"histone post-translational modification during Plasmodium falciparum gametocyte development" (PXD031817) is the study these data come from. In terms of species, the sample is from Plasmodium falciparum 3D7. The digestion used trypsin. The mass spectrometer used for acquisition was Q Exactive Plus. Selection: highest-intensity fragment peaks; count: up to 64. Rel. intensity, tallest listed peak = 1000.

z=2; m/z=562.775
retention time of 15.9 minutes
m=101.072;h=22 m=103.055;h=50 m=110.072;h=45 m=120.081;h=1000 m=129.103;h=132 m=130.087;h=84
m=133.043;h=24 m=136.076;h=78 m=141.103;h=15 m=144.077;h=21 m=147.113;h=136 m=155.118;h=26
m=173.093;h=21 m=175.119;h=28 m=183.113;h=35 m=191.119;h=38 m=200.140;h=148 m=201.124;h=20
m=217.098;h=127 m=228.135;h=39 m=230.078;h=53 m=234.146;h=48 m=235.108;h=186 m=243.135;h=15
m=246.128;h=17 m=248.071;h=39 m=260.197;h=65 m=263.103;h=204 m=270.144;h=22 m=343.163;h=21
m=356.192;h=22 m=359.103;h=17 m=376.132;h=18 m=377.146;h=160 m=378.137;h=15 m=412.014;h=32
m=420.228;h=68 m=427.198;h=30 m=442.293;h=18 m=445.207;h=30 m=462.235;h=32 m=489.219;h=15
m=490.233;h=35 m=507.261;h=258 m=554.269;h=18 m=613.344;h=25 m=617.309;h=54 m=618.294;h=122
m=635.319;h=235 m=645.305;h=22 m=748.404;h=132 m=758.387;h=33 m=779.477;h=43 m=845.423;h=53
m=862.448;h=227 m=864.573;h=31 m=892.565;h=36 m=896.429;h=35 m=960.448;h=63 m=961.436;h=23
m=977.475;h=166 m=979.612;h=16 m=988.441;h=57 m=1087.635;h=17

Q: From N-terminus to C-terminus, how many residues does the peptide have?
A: Residues: 9.

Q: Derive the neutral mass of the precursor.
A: (m/z − 1.00728) × 2 = 1123.535 Da.

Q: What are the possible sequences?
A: FDNLQSC(+57.02)IK
Conf.: firm, 99%
Other candidates: -

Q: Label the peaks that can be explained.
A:
m/z 147.11: y1 +K
m/z 260.20: y2 +I
m/z 420.23: y3 +C(+57.02)
m/z 507.26: y4 +S
m/z 635.32: y5 +Q
m/z 748.40: y6 +L
m/z 862.45: y7 +N
m/z 977.48: y8 +D
m/z 263.10: b2 +FD
m/z 377.15: b3 +N
m/z 490.23: b4 +L
m/z 618.29: b5 +Q
m/z 129.10: y1-H2O
m/z 130.09: y1-NH3
m/z 617.31: y5-H2O
m/z 845.42: y7-NH3
m/z 960.45: y8-NH3
m/z 235.11: a2
m/z 462.24: a4
m/z 200.14: int NL-CO
m/z 228.14: int NL
m/z 230.08: int DN
m/z 248.07: int SC(+57.02)
m/z 343.16: int DNL
m/z 356.19: int NLQ
m/z 376.13: int QSC(+57.02)
m/z 101.07: immonium Q
m/z 120.08: immonium F
m/z 133.04: immonium C(cam)